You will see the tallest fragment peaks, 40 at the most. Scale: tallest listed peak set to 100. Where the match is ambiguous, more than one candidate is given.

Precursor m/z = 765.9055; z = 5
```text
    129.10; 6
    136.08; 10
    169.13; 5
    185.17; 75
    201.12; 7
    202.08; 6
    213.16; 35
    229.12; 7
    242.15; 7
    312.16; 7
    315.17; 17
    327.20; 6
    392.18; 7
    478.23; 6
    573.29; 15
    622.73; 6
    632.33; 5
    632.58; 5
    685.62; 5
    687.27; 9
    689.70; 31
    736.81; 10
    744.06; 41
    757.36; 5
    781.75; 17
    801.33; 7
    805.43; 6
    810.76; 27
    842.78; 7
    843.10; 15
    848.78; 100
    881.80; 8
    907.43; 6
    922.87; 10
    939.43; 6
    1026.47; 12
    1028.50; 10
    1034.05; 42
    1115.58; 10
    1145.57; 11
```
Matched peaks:
y11++	687.27
y12++ +V	736.81
y13++ +E	801.33
y15++ +NE	922.87
immonium Y	136.08
ID: GNC(cam)FC(cam)YGHASEC(cam)APVDGVNEEVEGMVHGHC(cam)MC(cam)R [60%]
Neutral mass: 3824.491 Da

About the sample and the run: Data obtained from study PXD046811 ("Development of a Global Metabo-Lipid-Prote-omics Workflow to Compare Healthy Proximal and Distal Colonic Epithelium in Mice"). Sample organism: Mus musculus. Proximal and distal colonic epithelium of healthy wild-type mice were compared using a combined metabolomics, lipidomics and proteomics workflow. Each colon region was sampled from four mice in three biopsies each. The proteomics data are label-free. Sample conditions: genotype: wild type; health: healthy. Protein cleavage by trypsin. Tandem mass spectra were obtained on Q Exactive HF-X by means of HCD fragmentation.